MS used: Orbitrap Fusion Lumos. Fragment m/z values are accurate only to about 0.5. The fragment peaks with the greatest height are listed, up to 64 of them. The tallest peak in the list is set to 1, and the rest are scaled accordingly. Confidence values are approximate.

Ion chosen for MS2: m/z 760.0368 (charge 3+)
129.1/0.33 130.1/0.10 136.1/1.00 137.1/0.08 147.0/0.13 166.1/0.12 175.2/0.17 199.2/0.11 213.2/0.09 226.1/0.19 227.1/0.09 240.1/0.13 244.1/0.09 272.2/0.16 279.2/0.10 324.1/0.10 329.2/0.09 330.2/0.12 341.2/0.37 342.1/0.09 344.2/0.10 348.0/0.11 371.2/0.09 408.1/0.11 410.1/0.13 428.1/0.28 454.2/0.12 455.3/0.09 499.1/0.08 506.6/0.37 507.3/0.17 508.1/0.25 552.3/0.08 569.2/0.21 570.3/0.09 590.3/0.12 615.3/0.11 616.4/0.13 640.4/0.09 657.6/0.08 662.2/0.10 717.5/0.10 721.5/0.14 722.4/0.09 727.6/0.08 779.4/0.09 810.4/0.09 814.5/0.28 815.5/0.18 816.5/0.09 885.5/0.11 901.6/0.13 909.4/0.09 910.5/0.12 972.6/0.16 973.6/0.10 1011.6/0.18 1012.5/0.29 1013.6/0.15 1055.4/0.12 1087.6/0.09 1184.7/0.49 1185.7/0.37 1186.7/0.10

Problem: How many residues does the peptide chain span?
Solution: 20 residues long.

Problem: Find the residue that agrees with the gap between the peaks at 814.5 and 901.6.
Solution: Peak-to-peak difference 87.1; matches serine (S), residue mass 87.0.

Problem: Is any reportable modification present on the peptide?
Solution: Yes. Mods: phosphorylation on S2.

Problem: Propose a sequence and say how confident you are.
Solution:
#1 VS[+79.9663]QDLDVEKPDASPTSLQLR: high

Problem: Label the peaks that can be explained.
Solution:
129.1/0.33[unassigned] 130.1/0.10[unassigned] 136.1/1.00[unassigned] 137.1/0.08[unassigned] 147.0/0.13[unassigned] 166.1/0.12[unassigned] 175.2/0.17[y1] 199.2/0.11[unassigned] 213.2/0.09[unassigned] 226.1/0.19[unassigned] 227.1/0.09[unassigned] 240.1/0.13[unassigned] 244.1/0.09[unassigned] 272.2/0.16[unassigned] 279.2/0.10[unassigned] 324.1/0.10[unassigned] 329.2/0.09[unassigned] 330.2/0.12[unassigned] 341.2/0.37[unassigned] 342.1/0.09[unassigned] 344.2/0.10[unassigned] 348.0/0.11[unassigned] 371.2/0.09[unassigned] 408.1/0.11[unassigned] 410.1/0.13[unassigned] 428.1/0.28[unassigned] 454.2/0.12[unassigned] 455.3/0.09[unassigned] 499.1/0.08[b9-H3PO4^2] 506.6/0.37[unassigned] 507.3/0.17[unassigned] 508.1/0.25[unassigned] 552.3/0.08[unassigned] 569.2/0.21[unassigned] 570.3/0.09[unassigned] 590.3/0.12[unassigned] 615.3/0.11[unassigned] 616.4/0.13[y5] 640.4/0.09[b6-H3PO4 or b12-H3PO4^2] 657.6/0.08[unassigned] 662.2/0.10[unassigned] 717.5/0.10[y6] 721.5/0.14[y13^2] 722.4/0.09[unassigned] 727.6/0.08[precursor-H3PO4^3] 779.4/0.09[unassigned] 810.4/0.09[unassigned] 814.5/0.28[y7] 815.5/0.18[y7 isotope] 816.5/0.09[unassigned] 885.5/0.11[unassigned] 901.6/0.13[y8] 909.4/0.09[unassigned] 910.5/0.12[unassigned] 972.6/0.16[y9] 973.6/0.10[y9 isotope] 1011.6/0.18[unassigned] 1012.5/0.29[unassigned] 1013.6/0.15[unassigned] 1055.4/0.12[unassigned] 1087.6/0.09[y10] 1184.7/0.49[y11] 1185.7/0.37[y11 isotope] 1186.7/0.10[unassigned]

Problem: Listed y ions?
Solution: y1, y5, y6, y7, y8, y9, y10, y11 and y13.

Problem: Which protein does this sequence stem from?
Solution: SAM and SH3 domain-containing protein 1 (Sash1, P59808), residues 82 to 101.

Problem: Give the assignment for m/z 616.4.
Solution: m/z 616.4 corresponds to y5, i.e. the last 5 residues (SLQLR), charge 1+.